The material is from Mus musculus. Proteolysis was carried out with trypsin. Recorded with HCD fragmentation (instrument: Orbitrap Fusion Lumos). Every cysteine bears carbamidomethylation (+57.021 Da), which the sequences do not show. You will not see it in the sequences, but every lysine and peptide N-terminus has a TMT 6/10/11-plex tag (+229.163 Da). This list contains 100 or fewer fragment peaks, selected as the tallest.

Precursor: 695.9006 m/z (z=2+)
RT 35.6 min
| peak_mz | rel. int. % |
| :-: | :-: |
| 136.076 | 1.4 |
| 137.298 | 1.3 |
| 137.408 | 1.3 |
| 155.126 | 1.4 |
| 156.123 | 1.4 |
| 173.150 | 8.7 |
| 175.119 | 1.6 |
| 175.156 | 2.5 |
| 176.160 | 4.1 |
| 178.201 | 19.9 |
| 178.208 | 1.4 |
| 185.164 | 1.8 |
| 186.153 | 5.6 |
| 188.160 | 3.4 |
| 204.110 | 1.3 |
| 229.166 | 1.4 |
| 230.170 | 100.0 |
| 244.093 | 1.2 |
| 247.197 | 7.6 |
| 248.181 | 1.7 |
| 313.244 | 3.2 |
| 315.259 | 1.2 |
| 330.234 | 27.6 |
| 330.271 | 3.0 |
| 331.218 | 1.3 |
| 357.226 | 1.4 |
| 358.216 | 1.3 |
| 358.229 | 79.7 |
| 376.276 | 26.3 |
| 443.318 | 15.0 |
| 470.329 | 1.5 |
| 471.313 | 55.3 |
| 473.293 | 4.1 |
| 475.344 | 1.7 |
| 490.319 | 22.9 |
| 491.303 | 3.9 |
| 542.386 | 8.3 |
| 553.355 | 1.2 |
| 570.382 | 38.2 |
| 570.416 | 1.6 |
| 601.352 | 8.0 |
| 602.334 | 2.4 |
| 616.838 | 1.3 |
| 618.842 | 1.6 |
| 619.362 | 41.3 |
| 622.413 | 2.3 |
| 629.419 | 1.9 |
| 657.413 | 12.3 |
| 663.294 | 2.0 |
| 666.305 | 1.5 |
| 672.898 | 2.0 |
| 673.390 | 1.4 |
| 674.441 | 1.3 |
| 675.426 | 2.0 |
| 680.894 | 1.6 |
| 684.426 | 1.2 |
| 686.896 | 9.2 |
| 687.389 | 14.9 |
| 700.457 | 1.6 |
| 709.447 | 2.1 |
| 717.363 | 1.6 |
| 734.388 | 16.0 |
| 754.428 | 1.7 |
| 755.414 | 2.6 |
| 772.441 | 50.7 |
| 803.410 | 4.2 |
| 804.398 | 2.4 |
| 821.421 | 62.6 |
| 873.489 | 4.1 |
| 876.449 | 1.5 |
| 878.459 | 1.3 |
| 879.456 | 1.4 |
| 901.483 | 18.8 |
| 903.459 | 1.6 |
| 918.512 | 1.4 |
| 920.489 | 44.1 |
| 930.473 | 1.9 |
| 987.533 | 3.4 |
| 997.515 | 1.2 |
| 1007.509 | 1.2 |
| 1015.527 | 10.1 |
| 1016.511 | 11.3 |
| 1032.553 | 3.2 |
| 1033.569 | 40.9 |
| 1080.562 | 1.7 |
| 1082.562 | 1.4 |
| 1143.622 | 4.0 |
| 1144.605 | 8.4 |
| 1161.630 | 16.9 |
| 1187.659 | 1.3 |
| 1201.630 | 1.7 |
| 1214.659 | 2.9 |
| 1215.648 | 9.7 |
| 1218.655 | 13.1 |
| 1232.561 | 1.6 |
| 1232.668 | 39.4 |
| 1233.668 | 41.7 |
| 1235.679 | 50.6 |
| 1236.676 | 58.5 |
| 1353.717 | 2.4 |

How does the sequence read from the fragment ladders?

For precursor m/z 695.9006 and charge 2+: neutral mass 1389.787 Da.

Stepping through the y ions from the C-terminus, beginning from water plus a proton (19.018):
y1 376.276: +357.258 = K(+229.16)
y2 490.319: +114.043 = N
y3 619.362: +129.043 = E
y4 734.388: +115.026 = D
y5 821.421: +87.033 = S
y6 920.489: +99.068 = V
y7 1033.569: +113.080 = L/I
Difference between MH+ and the last y ion: 357.22 = Q with the terminal +229.16

Reading the b ions from the N-terminus, with a proton (1.007) as the start:
b1 358.229: +357.222 = Q with the terminal +229.16
b2 471.313: +113.084 = L/I
b3 570.382: +99.069 = V
b4 657.413: +87.031 = S
b5 772.441: +115.028 = D
b6 901.483: +129.042 = E
b7 1015.527: +114.044 = N
Mass difference, last b ion to MH+ minus H2O: 357.26 = K(+229.16)

Assigned peptide QLVSDENK, theoretical mass 1389.787 Da. Note that the steps do not separate L from I.

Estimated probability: 99%
Fragment assignments: y1 = 376.276; y2 = 490.319; y3 = 619.362; y4 = 734.388; y5 = 821.421; y6 = 920.489; y7 = 1033.569; b1 = 358.229; b2 = 471.313; b3 = 570.382; b4 = 657.413; b5 = 772.441; b6 = 901.483; b7 = 1015.527; y2-NH3 = 473.293; y3-H2O = 601.352; y3-NH3 = 602.334; y4-NH3 = 717.363; y5-H2O = 803.410; y5-NH3 = 804.398; y6-NH3 = 903.459; b3-NH3 = 553.355; b5-H2O = 754.428; b5-NH3 = 755.414; b7-H2O = 997.515; a1 = 330.234; a2 = 443.318; a3 = 542.386; a4 = 629.419; a6 = 873.489; a7 = 987.533; p-H2O++ = 686.896; p-NH3++ = 687.389; internal-EN = 244.093; tag ion = 230.170